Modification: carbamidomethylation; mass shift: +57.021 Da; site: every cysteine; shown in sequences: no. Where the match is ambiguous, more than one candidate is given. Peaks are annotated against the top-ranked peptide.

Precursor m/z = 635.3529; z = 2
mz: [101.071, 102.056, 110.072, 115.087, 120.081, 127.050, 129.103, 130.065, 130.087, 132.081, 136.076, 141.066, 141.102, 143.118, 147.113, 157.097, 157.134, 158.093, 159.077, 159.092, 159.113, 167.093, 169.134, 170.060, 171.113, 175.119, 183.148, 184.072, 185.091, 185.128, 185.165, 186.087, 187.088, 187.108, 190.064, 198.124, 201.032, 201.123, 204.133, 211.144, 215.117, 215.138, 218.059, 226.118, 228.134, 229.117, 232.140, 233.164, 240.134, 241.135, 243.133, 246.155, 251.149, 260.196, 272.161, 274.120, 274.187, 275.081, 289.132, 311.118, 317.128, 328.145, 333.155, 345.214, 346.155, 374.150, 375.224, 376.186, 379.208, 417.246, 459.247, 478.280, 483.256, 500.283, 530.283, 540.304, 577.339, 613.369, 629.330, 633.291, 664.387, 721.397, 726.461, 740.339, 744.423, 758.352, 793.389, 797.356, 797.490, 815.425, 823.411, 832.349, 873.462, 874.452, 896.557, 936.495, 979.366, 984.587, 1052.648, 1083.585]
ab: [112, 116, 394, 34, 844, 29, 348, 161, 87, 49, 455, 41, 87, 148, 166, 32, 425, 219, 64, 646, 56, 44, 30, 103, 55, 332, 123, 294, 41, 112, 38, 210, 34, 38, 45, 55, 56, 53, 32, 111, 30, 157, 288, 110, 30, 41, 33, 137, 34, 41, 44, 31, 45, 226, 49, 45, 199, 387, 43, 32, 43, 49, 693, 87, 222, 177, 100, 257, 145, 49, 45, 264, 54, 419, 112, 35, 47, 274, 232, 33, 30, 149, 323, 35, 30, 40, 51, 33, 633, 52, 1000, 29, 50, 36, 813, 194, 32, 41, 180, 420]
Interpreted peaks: 102.06 (imm. E), 158.09 (y1-NH3), 175.12 (y1), 190.06 (a2), 218.06 (b2), 274.19 (y2), 275.08 (b3), 317.13 (int CGV), 346.16 (a4), 374.15 (b4), 483.26 (y4-NH3), 500.28 (y4), 613.37 (y5), 797.49 (y7), 896.56 (y8), 1052.65 (y10)
Rank 1: GCGVVALLPEVR - 99%
Intensity explained: 28%
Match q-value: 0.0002
Protein match: Uncharacterized protein (BJF96_g6575, A0A2J8DCU7)
Location: 176-187
Organism: Verticillium dahliae
Measured neutral mass: 1268.691 Da

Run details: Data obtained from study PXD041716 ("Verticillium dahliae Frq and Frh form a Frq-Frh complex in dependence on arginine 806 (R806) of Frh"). Sampled organism(s): Verticillium dahliae JR2. Experimental condition: strain: JR2; material: mycelium; medium: simulated xylem medium; time: 2 days; extract: GFP pull-down eluate. Proteins were proteolysed with trypsin. The instrument used was Q Exactive HF. Processing: isotope clusters collapsed and converted to charge 1; other peaks left as measured.